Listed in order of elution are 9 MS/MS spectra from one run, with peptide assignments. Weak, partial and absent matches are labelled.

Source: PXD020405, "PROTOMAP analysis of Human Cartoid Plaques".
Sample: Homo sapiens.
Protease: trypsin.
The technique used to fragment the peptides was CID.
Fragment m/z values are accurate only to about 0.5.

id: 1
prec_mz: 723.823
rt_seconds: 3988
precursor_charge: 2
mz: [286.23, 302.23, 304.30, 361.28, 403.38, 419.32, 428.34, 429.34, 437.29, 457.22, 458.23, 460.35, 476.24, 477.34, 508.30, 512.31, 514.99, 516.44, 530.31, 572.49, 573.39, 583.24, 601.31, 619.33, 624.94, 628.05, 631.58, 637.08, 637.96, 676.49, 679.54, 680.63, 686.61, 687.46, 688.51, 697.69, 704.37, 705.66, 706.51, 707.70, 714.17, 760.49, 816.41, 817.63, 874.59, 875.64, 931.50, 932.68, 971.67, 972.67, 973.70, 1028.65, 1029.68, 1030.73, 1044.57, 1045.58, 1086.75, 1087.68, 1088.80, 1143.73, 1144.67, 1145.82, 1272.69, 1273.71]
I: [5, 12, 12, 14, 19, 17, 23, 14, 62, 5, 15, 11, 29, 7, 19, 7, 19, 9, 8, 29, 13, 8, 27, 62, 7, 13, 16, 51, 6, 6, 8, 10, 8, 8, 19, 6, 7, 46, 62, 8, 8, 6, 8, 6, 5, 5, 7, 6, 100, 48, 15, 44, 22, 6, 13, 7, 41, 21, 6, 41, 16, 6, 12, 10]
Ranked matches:
1) SSE[Carbamidomethyl]DPNEDIVER 0.40
2) [Carbamidomethyl]-SSEDPNEDIVER 0.15
3) SSED[Carbamidomethyl]PNEDIVER 0.05
4) SSEDPNEDIVE[Carbamidomethyl]R 0.05
The fragments leave the site open.
Matched peaks for the first candidate: 971.67: y8, 637.08: y10²⁺, 972.67: y8 M+1, 1086.75: y9, 1143.73: b10, 476.24: b4, 1087.68: y9 M+1, 403.38: y3, 1144.67: b10 M+1, 631.58: y5, 458.23: b4-H2O, 361.28: b3, 1044.57: b9, 1272.69: y10 or b11, 304.30: y2, 680.63: y11²⁺, 516.44: y4, 816.41: b7, 687.46: b6, 477.34: b4 M+1, 931.50: b8, 1045.58: b9 M+1, 760.49: y6, 286.23: y2-H2O, 874.59: y7

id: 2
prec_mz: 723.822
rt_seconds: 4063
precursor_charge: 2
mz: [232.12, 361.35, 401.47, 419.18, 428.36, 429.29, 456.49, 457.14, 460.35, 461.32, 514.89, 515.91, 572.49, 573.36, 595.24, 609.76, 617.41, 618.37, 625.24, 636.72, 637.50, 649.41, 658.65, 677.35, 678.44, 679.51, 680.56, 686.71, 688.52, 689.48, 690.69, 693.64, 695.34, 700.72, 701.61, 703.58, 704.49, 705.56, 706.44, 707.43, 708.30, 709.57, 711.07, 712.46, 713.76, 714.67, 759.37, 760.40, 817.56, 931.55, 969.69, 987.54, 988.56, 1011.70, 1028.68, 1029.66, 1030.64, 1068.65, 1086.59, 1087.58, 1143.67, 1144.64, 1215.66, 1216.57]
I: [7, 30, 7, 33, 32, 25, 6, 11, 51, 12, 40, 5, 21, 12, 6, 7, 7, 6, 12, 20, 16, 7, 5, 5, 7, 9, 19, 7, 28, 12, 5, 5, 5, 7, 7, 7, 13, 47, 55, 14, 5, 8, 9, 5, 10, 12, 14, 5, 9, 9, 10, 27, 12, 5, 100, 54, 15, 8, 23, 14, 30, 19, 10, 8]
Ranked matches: unidentified

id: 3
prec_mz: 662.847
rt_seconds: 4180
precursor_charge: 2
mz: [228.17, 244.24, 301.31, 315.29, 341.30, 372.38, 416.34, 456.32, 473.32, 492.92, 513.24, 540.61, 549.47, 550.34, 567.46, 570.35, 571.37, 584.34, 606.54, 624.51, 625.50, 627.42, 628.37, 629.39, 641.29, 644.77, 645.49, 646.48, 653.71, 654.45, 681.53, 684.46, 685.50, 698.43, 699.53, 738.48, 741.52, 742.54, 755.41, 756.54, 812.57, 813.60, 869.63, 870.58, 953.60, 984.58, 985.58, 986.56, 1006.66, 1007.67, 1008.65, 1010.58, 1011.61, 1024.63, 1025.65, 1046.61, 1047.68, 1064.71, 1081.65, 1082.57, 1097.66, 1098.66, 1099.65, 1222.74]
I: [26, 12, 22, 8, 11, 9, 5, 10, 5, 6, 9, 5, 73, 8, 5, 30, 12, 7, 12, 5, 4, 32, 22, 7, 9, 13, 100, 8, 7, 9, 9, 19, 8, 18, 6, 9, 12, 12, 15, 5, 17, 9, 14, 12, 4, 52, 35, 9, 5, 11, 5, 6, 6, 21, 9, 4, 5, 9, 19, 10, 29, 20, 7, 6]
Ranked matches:
1) [Carbamidomethyl]-GAKGEAGLEGPPGK 0.35
Matched peaks: 570.35: y12²⁺, 301.31: y3, 1024.63: b11, 571.37: b6, 741.52: b8, 870.58: b9, 1007.67: b11-NH3, 1025.65: b11 M+1, 584.34: y6, 1011.61: y11, 567.46: y6-NH3, 1006.66: b11-H2O, 1008.65: b11-NH3 M+1

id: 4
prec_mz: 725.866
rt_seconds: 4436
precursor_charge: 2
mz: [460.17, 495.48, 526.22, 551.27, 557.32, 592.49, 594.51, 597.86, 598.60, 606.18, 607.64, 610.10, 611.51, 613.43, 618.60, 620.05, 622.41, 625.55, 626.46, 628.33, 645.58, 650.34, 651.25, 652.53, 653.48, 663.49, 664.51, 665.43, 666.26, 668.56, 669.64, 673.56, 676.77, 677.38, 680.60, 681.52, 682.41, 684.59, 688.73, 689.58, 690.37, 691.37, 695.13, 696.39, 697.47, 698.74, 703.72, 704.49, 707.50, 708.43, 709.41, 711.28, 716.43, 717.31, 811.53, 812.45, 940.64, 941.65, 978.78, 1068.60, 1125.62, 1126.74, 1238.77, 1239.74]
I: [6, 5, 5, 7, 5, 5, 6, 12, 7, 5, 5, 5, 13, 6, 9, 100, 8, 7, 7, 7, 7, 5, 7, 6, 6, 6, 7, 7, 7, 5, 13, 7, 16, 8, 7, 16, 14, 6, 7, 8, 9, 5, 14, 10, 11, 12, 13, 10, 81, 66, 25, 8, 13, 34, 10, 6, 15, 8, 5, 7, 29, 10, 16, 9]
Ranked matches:
1) IVLGQEQD[Carbamidomethyl]SYGGK 0.40
2) IVLGQE[Carbamidomethyl]QDSYGGK 0.25
The fragments leave the site open.
Matched peaks for the first candidate: 620.05: y11²⁺, 717.31: parent-H2O²⁺, 1125.62: y10, 1238.77: y11, 940.64: b8 or y8, 669.64: y12²⁺, 1126.74: y10 M+1, 811.53: y7, 1239.74: y11 M+1, 622.41: b6-H2O, 1068.60: y9, 812.45: y7 M+1

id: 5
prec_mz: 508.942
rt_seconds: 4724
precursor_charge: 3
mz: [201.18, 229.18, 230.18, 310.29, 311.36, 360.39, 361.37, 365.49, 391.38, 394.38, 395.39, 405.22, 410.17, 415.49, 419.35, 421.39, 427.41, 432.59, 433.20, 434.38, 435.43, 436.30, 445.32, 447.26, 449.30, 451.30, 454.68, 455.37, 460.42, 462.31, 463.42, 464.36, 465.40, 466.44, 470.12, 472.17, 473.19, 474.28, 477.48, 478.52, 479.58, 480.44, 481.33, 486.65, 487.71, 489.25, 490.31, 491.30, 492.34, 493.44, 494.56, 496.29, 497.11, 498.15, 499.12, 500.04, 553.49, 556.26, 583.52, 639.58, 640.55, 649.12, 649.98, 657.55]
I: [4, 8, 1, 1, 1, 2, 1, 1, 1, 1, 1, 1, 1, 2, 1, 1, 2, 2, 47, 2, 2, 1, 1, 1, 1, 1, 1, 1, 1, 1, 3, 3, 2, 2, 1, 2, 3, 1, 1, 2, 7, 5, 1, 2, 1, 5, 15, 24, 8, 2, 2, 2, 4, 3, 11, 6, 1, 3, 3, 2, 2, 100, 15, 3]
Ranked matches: no confident match

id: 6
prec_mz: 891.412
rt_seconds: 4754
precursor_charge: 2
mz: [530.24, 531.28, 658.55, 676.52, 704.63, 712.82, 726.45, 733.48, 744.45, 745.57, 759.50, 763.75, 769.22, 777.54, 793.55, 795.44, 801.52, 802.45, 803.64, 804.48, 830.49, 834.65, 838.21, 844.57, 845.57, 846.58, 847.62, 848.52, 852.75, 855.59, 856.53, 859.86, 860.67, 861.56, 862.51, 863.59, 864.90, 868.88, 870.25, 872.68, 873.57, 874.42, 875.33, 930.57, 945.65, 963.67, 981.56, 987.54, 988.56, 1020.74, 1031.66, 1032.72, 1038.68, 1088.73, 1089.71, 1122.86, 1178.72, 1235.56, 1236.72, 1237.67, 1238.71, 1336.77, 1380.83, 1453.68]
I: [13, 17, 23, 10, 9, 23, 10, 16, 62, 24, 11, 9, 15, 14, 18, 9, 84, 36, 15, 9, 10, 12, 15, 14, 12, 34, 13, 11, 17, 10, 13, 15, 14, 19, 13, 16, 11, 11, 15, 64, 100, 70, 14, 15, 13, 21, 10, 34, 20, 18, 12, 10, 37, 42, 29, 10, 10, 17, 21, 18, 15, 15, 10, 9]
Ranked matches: unknown

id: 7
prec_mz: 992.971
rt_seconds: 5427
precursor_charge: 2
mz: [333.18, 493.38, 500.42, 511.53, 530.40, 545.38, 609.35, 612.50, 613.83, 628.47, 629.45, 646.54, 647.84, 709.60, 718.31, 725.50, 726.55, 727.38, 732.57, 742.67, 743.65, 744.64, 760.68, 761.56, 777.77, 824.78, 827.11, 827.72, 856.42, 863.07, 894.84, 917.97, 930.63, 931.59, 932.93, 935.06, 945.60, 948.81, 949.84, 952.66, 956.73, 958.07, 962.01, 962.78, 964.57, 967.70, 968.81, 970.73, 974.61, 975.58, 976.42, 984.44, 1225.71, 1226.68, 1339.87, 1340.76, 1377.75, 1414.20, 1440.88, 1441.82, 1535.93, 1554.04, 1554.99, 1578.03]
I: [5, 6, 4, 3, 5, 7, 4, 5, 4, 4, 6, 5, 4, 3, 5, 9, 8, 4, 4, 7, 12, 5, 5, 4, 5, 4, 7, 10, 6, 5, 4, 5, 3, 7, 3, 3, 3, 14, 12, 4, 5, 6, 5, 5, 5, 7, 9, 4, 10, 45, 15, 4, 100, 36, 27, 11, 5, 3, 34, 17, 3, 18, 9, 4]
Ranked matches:
1) FNAVLTNPQGD[Carbamidomethyl]YDTSTGK 0.30
2) FNAVLTNPQGDYD[Carbamidomethyl]TSTGK 0.05
The fragments leave the site open.
Matched peaks for the first candidate: 1225.71: y11, 1226.68: y11 M+1, 1440.88: y13, 1339.87: y12, 1554.04: y14, 1441.82: y13 M+1, 743.65: b7-NH3, 1340.76: y12 M+1, 1554.99: y14 M+1, 968.81: b9-NH3, 967.70: b9-H2O, 827.11: y15²⁺, 545.38: b5, 742.67: b7-H2O, 629.45: b6-NH3, 493.38: y5, 760.68: b7, 744.64: b7-NH3 M+1, 646.54: b6, 777.77: y14²⁺, 333.18: b3, 1377.75: b12, 732.57: a7, 628.47: b6-H2O, 1535.93: y14-H2O

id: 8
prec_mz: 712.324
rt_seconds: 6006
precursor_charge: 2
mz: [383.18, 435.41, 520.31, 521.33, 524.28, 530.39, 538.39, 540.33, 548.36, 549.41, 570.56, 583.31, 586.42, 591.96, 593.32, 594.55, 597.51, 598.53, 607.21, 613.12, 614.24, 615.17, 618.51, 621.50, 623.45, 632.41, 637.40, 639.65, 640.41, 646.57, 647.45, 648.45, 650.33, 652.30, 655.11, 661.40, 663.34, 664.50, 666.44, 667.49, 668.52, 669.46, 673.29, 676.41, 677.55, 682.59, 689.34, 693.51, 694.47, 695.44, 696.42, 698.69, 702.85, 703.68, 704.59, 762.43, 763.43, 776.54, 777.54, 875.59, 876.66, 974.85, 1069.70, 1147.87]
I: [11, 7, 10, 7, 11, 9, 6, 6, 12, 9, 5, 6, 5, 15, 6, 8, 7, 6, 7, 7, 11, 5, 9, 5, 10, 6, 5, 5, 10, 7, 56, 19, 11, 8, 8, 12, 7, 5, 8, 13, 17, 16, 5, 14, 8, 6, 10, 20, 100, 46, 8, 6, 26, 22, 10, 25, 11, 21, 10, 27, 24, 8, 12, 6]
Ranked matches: no reliable match

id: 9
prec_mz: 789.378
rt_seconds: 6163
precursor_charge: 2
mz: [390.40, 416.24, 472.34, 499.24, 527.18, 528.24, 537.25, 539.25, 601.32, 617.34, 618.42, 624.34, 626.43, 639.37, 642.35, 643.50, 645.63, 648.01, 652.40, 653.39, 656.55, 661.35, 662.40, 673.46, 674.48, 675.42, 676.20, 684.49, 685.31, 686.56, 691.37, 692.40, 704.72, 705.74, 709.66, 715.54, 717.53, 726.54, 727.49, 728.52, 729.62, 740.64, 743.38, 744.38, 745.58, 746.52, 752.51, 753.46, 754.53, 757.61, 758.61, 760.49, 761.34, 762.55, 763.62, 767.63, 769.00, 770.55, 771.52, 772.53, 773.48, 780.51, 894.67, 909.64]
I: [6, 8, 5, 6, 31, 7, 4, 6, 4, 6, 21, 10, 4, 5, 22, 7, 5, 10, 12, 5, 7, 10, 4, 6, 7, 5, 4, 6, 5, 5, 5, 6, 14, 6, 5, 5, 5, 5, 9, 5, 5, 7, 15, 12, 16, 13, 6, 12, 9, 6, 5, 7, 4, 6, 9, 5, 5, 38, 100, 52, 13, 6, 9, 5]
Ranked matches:
1) GLIDE[Carbamidomethyl]VNQDFTNR 0.15
2) GLID[Carbamidomethyl]EVNQDFTNR 0.15
3) [Carbamidomethyl]-GLIDEVNQDFTNR 0.05
The fragments leave the site open.
Matched peaks for the first candidate: 652.40: y5, 648.01: y10²⁺, 684.49: b6, 653.39: y5 M+1, 537.25: y4